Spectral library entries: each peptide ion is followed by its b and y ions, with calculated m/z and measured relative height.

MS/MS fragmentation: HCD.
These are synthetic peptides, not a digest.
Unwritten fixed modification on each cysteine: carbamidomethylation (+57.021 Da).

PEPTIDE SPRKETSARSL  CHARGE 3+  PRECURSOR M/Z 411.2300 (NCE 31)
132.102	2	y1
185.092	5	b2
219.134	5	y2
235.148	3	b4++
267.156	4	y5++
299.669	27	b5++
341.193	16	b3
350.193	8	b6++
375.235	11	y3
393.709	1	b7++
429.227	3	b8++
446.272	45	y4
469.288	20	b4
507.278	4	b9++
524.299	17	y9++
533.304	100	y5
572.825	65	y10++
598.331	13	b5
634.352	54	y6
763.394	6	y7
891.489	3	y8

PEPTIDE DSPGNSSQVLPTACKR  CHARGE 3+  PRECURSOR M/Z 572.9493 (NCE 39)
175.119	13	y1
203.066	4	b2
303.214	2	y2
318.168	1	y5++
366.695	15	y6++
423.237	2	y7++
463.245	2	y3
534.282	8	y4
635.329	13	y5
709.364	1	y13++
732.382	100	y6
757.891	1	y14++
845.466	16	y7
944.535	8	y8
1072.593	3	y9
1159.625	2	y10
1417.722	1	y13

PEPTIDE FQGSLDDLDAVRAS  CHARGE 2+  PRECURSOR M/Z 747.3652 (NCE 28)
276.134	62	b2
333.156	11	b3
333.188	17	y3
420.188	7	b4
432.257	7	y4
503.294	20	y5
533.272	3	b5
618.321	20	y6
648.299	4	b6
659.325	3	b12++
673.831	8	y13++
694.844	3	b13++
731.405	15	y7
763.326	2	b7
846.432	19	y8
961.458	38	y9
991.437	2	b9
1074.543	19	y10
1161.575	14	y11
1218.596	100	y12

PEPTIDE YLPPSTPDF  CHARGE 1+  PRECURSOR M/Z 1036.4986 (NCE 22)
378.166	1	y3
659.340	14	b6
663.298	1	y6
760.351	100	y7